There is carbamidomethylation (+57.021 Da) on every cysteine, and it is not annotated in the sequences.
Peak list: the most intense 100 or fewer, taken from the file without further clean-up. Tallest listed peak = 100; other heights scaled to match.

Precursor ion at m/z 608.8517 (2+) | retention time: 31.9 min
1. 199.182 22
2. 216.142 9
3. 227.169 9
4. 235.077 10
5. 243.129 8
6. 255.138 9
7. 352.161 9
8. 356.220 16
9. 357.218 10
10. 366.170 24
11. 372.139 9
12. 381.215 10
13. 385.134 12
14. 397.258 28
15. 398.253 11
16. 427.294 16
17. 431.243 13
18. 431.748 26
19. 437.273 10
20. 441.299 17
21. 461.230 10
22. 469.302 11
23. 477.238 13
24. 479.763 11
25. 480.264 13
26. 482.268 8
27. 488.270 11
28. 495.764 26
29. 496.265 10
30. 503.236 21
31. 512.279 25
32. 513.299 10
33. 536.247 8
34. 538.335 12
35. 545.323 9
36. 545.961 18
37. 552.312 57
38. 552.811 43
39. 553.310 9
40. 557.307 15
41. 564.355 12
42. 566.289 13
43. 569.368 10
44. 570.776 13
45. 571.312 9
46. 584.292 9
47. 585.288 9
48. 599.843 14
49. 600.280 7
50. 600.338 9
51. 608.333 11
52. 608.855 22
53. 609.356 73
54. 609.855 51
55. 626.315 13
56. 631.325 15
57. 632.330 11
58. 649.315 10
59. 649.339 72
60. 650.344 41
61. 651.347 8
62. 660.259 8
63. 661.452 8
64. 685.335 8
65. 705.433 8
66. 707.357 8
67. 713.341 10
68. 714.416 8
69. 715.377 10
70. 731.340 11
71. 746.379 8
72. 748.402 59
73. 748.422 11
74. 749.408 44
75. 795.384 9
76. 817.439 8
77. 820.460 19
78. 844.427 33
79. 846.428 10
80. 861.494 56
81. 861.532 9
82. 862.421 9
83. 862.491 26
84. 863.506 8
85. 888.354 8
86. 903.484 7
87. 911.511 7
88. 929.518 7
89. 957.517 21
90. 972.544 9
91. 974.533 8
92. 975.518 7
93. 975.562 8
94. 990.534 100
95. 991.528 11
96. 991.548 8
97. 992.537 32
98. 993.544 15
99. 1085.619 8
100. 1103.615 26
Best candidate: ILELVHDHLK (99%)
Elemental formula: C56H93N15O15
Calculated mass: 1215.6976 Da
Precursor mass error: -7.2 ppm
Matched intensity: 50%
Cleavages seen: 8 of 9
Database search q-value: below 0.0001
Protein's organism: Homo sapiens
Precursor neutral mass: 1215.689 Da
Stretches of unproven order: L9-K10
Assignments: 199.182 is a2, 352.161 is int VHD, 356.220 is b3, 397.258 is y3, 431.243 is y7^2, 469.302 is b4, 495.764 is y8^2, 496.265 is y8^2 iso1, 503.236 is int HDHL, 512.279 is y4, 552.312 is y9^2, 552.811 is y9^2 iso1, 553.310 is y9^2 iso2, 599.843 is prec-18^2, 608.855 is prec^2, 631.325 is y5-18, 632.330 is y5-18 iso1, 649.339 is y5, 650.344 is y5 iso1, 651.347 is y5 iso2, 705.433 is b6, 748.402 is y6, 749.408 is y6 iso1, 820.460 is b7, 861.494 is y7, 862.491 is y7 iso1, 929.518 is a8, 957.517 is b8, 972.544 is y8-18, 990.534 is y8, 991.528 is y8 iso1, 1085.619 is y9-18, 1103.615 is y9

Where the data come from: This sample is of Homo sapiens origin. Sample conditions: material: esophagogastric junction tissue. Digestion was done with trypsin. Spectra from autoflex.